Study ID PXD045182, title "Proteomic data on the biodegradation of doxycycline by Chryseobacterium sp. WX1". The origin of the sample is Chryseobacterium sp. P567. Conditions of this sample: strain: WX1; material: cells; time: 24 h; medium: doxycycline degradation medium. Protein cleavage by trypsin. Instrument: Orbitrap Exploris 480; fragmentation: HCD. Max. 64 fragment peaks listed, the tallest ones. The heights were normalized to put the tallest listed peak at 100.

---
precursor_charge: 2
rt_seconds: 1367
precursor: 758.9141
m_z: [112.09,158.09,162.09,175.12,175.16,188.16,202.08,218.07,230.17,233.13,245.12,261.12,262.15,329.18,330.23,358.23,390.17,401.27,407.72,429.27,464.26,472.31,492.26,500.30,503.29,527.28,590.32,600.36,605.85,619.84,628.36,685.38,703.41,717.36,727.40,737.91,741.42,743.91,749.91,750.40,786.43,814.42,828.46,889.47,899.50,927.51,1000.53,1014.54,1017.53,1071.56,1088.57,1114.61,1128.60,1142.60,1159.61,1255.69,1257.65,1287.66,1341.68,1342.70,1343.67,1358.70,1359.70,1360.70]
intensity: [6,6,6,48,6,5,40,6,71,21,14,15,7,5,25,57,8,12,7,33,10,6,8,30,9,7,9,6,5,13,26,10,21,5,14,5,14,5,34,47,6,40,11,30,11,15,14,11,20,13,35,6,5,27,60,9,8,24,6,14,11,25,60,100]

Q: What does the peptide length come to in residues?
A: A total of 13 residues.

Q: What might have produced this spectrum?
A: [+229.1629]-QAAQGELSGALSR - 0.99

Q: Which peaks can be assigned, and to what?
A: 175.12 = y1, 262.15 = y2, 503.29 = y5, 590.32 = y6, 703.41 = y7, 889.47 = y9, 1017.53 = y10, 1088.57 = y11, 1159.61 = y12, 358.23 = b1, 429.27 = b2, 500.30 = b3, 628.36 = b4, 685.38 = b5, 814.42 = b6, 927.51 = b7, 1014.54 = b8, 1071.56 = b9, 1142.60 = b10, 1255.69 = b11, 158.09 = y1-NH3, 245.12 = y2-NH3, 330.23 = a1, 401.27 = a2, 472.31 = a3, 600.36 = a4, 786.43 = a6, 1114.61 = a10, 749.91 = parent-H2O^2, 750.40 = parent-NH3^2, 329.18 = internal LSGA, 112.09 = imm. R-NH3, 230.17 = whole tag

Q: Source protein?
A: LemA family protein (AOB46_18315, A0A0N0ZTK9, Chryseobacterium indologenes), residues 106 to 118; it is shared, with other genes numbering 5.

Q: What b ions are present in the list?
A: b1, b2, b3, b4, b5, b6, b7, b8, b9, b10 and b11.

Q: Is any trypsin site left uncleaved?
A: Missed cleavages: none.

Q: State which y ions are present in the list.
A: y1, y2, y5, y6, y7, y9, y10, y11 and y12.